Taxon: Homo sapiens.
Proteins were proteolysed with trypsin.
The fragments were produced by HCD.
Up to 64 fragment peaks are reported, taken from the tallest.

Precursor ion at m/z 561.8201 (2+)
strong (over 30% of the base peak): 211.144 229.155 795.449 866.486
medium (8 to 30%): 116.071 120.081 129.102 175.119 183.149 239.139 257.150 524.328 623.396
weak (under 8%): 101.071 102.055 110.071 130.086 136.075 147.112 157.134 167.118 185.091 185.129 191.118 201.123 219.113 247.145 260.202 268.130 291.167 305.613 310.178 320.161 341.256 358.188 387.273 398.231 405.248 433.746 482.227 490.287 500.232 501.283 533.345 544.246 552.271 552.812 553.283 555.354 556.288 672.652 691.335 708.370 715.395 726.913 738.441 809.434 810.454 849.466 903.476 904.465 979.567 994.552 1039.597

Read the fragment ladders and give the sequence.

Given a precursor m/z of 561.8201 and a charge of 2+, the neutral mass equals 1121.626 Da.

y series, read from the C-terminus, beginning at water plus a proton (19.018):
y1 175.119: +156.101 = R
y3 387.273: +212.154 = perhaps L/I + V (order unknown)
y4 524.328: +137.055 = H
y5 623.396: +99.068 = V
y7 795.449: +172.053 = perhaps D + G (order unknown)
y8 866.486: +71.037 = A
y9 979.567: +113.081 = L/I
What remains between the final y ion and the whole peptide (MH+)? 143.07 = T with the terminal +42.01

For the b series, read from the N-terminus and start from a proton (1.007):
b2 257.150: +256.143 = perhaps K + Q (order unknown)
b? 500.232: +243.082 = perhaps D + Q, or E + N, or G + W (order unknown)

Combined: (+42.01)-TLA(172.053 Da)VH(212.154 Da)R. These steps give only the mass of each gap. L is written for L/I.

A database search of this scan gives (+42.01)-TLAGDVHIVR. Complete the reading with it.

172.053 = GD (calculated 172.048)
212.154 = IV (calculated 212.152)
Calculated mass 1121.619 Da; observed 1121.626 Da.

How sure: 99%
Fragment assignments: imm H = 110.07, a1 = 116.07, LA-CO internal = 157.13, y1 = 175.12, LA internal = 185.13, a2 = 229.16, b2-H2O = 239.14, b2 = 257.15, b3-H2O = 310.18, y3 = 387.27, y7^2 = 398.23, y8^2 = 433.75, b5-H2O = 482.23, y9^2 = 490.29, b5 = 500.23, y4 = 524.33, precursor-H2O^2 = 552.81, y5 = 623.40, y7 = 795.45, y8-NH3 = 849.47, y8 = 866.49, y9 = 979.57